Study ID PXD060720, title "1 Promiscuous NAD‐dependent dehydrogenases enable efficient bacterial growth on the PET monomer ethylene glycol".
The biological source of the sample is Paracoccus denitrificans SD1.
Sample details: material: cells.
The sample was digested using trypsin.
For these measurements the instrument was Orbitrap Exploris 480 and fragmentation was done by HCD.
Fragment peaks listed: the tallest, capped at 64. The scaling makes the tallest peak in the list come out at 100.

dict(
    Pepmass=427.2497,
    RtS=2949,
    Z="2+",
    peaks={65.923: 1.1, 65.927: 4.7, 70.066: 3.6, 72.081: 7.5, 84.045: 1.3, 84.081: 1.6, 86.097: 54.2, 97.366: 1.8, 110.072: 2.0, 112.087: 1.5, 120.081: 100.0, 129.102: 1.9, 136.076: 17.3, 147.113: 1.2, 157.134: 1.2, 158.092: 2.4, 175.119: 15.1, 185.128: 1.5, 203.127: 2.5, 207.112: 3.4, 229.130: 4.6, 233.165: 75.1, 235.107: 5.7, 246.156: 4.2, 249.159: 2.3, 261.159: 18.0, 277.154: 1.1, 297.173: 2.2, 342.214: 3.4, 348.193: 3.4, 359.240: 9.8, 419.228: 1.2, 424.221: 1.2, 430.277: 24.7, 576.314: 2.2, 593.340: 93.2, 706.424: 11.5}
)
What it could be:
1. FLYAIAR	confident, 99%
Molecular formula: C42H64N10O9 | Calculated mass: 852.4858 Da | Matched intensity: 94% | Cleavages seen: 6 of 6 | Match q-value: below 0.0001 | From protein: Aldehyde dehydrogenase (NAD(+)) (Pden_3898, A1B8X0) | Neutral mass: 852.485 Da | Order taken from the database: none
Peaks accounted for: 175.119 = y1, 246.156 = y2, 359.240 = y3, 430.277 = y4, 593.340 = y5, 297.173 = y5(2+), 706.424 = y6, 261.159 = b2, 424.221 = b3, 158.092 = y1-NH3, 229.130 = y2-NH3, 342.214 = y3-NH3, 576.314 = y5-NH3, 233.165 = a2, 157.134 = AI-CO internal, 185.128 = AI internal, 207.112 = YA-CO internal, 235.107 = YA internal, 249.159 = LY-CO internal, 277.154 = LY internal, 348.193 = LYA internal, 419.228 = YAIA internal, 86.097 = imm L/I, 112.087 = imm R-NH3, 120.081 = imm F, 136.076 = imm Y